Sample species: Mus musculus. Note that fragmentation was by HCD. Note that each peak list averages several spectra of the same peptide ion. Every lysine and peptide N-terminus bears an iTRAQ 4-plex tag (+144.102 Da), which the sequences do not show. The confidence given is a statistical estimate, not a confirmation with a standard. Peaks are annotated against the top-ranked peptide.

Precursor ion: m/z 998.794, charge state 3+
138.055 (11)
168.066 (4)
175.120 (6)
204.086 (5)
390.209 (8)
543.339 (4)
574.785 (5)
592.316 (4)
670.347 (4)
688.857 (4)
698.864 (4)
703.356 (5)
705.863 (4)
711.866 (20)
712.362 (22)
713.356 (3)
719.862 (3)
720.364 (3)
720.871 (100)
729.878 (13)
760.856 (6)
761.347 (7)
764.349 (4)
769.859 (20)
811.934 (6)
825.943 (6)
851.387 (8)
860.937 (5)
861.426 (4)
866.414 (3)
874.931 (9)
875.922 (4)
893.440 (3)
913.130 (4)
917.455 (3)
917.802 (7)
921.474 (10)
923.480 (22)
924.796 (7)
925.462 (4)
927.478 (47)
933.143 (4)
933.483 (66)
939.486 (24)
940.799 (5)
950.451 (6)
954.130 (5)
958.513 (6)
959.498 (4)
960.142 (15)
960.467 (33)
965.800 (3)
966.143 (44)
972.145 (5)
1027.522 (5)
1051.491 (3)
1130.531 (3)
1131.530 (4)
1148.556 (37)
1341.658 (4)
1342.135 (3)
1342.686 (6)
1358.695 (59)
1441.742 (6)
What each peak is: y1 +R (175.120) | y3 +NT (390.209) | y7 (764.349) | y8 +S (851.387) | y9 +V (950.451) | y10 +T (1051.491) | y11 +P (1148.556) | y11^2 (574.785) | y13 +PL (1358.695) | b3 +LRE (543.339) | b7 (958.513) | y11-18 (1130.531) | y11-17 (1131.530) | y13-17 (1341.658) | y14-98 (1441.742) | y14-18^2 (761.347) | b8-98 (1027.522) | b9-98^2 (592.316) | b12-98^2 (769.859) | b14-98^2 (874.931) | precursor-98^3 (966.143)
Interpretation: LREQGTES[+79.9663]RSST[+79.9663]PLPTVSSSAENTR, tentative, 55%; alternatively LREQGTESRS[+79.9663]ST[+79.9663]PLPTVSSSAENTR, speculative, 10%; alternatively LREQGTESRSS[+79.9663]T[+79.9663]PLPTVSSSAENTR, speculative, 10%; alternatively LREQGTES[+79.9663]RS[+79.9663]STPLPTVSSSAENTR, speculative, 5%; alternatively another sequence or form, speculative, 20%
Source protein: Lamina-associated polypeptide 2, isoforms alpha/zeta (Tmpo, Q61033) | Protein positions: 148-172 | Taxon: Mus musculus